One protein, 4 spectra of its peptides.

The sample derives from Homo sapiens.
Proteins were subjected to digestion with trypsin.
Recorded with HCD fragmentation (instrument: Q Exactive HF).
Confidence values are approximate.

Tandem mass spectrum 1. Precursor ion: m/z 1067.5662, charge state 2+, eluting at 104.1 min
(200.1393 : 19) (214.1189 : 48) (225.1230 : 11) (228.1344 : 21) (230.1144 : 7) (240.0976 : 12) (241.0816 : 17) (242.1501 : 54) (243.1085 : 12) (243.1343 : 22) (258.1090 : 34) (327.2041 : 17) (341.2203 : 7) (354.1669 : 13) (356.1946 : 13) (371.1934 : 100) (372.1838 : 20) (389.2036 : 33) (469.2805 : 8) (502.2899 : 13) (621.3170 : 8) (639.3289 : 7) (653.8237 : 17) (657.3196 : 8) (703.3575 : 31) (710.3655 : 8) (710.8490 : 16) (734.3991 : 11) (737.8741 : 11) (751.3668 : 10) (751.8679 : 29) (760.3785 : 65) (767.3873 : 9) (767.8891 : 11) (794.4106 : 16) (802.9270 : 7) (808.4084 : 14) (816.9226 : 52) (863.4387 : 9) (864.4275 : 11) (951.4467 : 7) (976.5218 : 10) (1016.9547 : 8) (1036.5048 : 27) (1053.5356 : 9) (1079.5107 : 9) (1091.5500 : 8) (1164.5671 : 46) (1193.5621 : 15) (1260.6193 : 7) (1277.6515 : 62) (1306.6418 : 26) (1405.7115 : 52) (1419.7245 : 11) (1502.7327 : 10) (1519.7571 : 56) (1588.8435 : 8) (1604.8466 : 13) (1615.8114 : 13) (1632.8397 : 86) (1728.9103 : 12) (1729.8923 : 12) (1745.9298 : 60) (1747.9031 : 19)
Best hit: VNLSQDLEHQLQNIIQEL (0.99)
Interpreted peaks: y3 +QEL at 389.20, y4 +I at 502.29, b2 +VN at 214.12, b3 +L at 327.20, b6 +SQD at 657.32, b9 +LEH at 1036.50, b10 +Q at 1164.57, b11 +L at 1277.65, b11 2+ at 639.33, b12 +Q at 1405.71, b12 2+ at 703.36, b13 +N at 1519.76, b13 2+ at 760.38, b14 +I at 1632.84, b14 2+ at 816.92, b15 +I at 1745.93, y2-H2O at 243.13, y3-H2O at 371.19, b11-NH3 at 1260.62, b13-NH3 at 1502.73, b13-NH3 2+ at 751.87, b14-NH3 at 1615.81, b14-NH3 2+ at 808.41, b15-NH3 at 1728.91, a14 at 1604.85, NL-CO internal at 200.14, NL internal at 228.13, QE-CO internal at 230.11, QE-H2O internal at 240.10, QL internal at 242.15, QN internal at 243.11, QE internal at 258.11, NII internal at 341.22, LQN internal at 356.19, LQNI internal at 469.28

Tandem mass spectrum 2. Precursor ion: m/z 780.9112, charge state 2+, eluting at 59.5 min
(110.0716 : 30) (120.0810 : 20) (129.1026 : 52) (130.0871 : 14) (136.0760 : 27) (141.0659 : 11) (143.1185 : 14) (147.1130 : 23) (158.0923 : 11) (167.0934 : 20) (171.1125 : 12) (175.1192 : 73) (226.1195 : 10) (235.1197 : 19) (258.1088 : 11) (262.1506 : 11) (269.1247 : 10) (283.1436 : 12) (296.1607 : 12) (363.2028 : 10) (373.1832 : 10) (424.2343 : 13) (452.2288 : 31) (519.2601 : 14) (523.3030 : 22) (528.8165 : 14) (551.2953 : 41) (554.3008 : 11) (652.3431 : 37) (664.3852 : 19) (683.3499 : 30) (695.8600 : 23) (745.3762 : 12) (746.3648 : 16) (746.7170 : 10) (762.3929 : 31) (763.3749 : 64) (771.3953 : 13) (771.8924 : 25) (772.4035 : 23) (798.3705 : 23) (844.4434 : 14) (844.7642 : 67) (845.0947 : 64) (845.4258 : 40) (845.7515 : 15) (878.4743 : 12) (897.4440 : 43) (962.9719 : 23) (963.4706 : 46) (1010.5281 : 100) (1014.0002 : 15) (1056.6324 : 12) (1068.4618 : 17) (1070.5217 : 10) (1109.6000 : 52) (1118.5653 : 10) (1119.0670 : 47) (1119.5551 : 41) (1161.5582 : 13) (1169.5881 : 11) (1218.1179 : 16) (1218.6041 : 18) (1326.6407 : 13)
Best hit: GISH(+57.02)VIVDEIHER (0.90)
Interpreted peaks: y1 +R at 175.12, y4 +IHE at 554.30, y5 +E at 683.35, y6 +D at 798.37, y7 +V at 897.44, y8 +I at 1010.53, y9 +V at 1109.60, y10 2+ +H(+57.02) at 652.34, y11 2+ +S at 695.86, b2 +GI at 171.11, b4 +SH(+57.02) at 452.23, b5 +V at 551.30, b6 +I at 664.39, b8 +VD at 878.47, y1-NH3 at 158.09, a2 at 143.12, a4 at 424.23, a5 at 523.30, precursor-NH3 2+ at 772.40, imm. H at 110.07

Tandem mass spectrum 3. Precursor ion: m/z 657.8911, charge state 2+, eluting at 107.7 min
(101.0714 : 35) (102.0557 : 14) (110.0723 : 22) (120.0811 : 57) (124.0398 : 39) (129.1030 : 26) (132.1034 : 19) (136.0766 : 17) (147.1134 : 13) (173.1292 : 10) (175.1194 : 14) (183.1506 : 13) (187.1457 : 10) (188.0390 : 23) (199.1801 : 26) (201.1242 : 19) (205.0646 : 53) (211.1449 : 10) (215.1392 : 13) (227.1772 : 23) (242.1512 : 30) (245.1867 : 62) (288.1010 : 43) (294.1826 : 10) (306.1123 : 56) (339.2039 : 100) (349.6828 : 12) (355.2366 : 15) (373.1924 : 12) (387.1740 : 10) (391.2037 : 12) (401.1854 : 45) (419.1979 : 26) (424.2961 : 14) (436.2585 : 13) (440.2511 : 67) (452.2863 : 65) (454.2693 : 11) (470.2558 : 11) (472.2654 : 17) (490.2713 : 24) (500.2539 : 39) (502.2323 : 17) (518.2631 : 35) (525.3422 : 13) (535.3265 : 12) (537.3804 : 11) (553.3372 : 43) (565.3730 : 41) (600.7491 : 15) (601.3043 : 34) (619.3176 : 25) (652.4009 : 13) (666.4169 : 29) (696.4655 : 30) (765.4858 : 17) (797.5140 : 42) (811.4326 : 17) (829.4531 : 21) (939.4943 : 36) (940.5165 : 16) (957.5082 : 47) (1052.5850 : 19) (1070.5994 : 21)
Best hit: GM(+15.99)TLVTPLQLLL (0.99)
Interpreted peaks: y1 +L at 132.10, y2 +L at 245.19, y6 at 696.47, y7 +T at 797.51, b2 +GM(+15.99) at 205.06, b3 +T at 306.11, b4 +L at 419.20, b5 +V at 518.26, b6 +T at 619.32, b8 +PL at 829.45, b9 +Q at 957.51, b10 +L at 1070.60, y2-H2O at 227.18, b3-H2O at 288.10, b4-H2O at 401.19, b5-CH4SO at 454.27, b5-H2O at 500.25, b6-H2O at 601.30, b8-H2O at 811.43, b9-H2O at 939.49, b10-H2O at 1052.59, a4 at 391.20, a5 at 490.27, PLQ internal at 339.20, LQL internal at 355.24, TPLQ internal at 440.25, PLQL internal at 452.29, PLQLL internal at 565.37, imm. Q at 101.07

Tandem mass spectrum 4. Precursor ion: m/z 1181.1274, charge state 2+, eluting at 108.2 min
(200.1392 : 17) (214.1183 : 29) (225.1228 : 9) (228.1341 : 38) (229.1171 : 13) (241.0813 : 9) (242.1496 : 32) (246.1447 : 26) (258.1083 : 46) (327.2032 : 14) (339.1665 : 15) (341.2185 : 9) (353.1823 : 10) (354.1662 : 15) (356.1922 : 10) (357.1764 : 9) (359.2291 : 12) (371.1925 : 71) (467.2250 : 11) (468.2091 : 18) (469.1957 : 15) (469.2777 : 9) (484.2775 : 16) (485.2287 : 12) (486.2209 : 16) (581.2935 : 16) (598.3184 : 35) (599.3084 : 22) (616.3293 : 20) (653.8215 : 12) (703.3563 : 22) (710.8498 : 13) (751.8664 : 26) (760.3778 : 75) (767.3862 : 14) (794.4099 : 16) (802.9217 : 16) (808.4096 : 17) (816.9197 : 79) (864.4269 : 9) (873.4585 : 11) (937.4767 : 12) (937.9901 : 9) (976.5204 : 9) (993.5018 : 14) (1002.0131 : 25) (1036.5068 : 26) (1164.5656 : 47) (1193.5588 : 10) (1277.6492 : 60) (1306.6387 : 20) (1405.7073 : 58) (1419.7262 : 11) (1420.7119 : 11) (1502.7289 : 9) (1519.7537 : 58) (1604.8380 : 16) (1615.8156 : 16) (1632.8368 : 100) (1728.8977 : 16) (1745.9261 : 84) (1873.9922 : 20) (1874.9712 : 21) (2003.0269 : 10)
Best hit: VNLSQDLEHQLQNIIQELNL (0.99)
Interpreted peaks: y2 +NL at 246.14, y3 +L at 359.23, y5 +QE at 616.33, b2 +VN at 214.12, b3 +L at 327.20, b9 at 1036.51, b10 +Q at 1164.57, b11 +L at 1277.65, b12 +Q at 1405.71, b12 2+ at 703.36, b13 +N at 1519.75, b13 2+ at 760.38, b14 +I at 1632.84, b14 2+ at 816.92, b15 +I at 1745.93, b15 2+ at 873.46, b16 +Q at 1873.99, b17 +E at 2003.03, b17 2+ at 1002.01, y2-H2O at 228.13, y2-NH3 at 229.12, y3-H2O at 341.22, y5-H2O at 598.32, y5-NH3 at 599.31, b13-NH3 at 1502.73, b13-NH3 2+ at 751.87, b14-NH3 at 1615.82, b14-NH3 2+ at 808.41, b15-NH3 at 1728.90, b17-NH3 2+ at 993.50, a14 at 1604.84, QL internal at 242.15, QE internal at 258.11, IQE-H2O internal at 353.18, LQN internal at 356.19, QDL internal at 357.18, IQE internal at 371.19, LQNI internal at 469.28, IIQE internal at 484.28, QDLE internal at 486.22

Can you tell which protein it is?
ATP-dependent RNA helicase A (DHX9, Q08211).

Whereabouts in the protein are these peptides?
VNLSQDLEHQLQNIIQEL (276-293), VNLSQDLEHQLQNIIQELNL (276-295), GISHVIVDEIHER (504-516), GMTLVTPLQLLL (1058-1069).

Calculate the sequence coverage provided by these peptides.
45 of 1270 residues (4%).